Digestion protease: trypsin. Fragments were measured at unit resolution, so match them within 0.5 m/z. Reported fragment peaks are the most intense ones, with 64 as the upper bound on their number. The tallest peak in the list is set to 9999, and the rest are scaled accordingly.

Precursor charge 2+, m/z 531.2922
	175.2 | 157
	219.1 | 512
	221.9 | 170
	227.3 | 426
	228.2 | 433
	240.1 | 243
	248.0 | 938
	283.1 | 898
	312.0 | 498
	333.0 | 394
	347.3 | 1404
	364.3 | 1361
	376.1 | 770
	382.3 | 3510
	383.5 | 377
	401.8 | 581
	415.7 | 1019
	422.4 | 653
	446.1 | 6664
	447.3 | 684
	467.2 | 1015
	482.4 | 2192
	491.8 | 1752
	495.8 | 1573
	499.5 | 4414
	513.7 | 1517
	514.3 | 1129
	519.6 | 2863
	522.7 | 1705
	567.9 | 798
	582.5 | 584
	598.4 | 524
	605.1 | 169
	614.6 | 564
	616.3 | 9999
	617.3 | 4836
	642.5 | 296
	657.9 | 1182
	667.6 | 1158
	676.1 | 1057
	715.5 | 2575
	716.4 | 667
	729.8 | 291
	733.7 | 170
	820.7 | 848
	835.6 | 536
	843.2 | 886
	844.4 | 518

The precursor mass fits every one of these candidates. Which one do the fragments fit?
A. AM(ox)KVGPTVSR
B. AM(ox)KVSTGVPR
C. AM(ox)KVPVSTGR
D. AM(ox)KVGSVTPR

C - AM(ox)KVPVSTGR. Match counts for b and y ions: 9 for A, 9 for B, 14 for C and 9 for D.

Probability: 99%
Fragment matches: [(175.2, "y(1)"), (616.3, "y(6)"), (715.5, "y(7)"), (422.4, "y(8)++"), (495.8, "y(9)++"), (219.1, "b(2)"), (347.3, "b(3)"), (446.1, "b(4)"), (642.5, "b(6)"), (415.7, "b(8)++"), (598.4, "y(6)-H2O"), (447.3, "b(4) isotope"), (617.3, "y(6) isotope"), (716.4, "y(7) isotope")]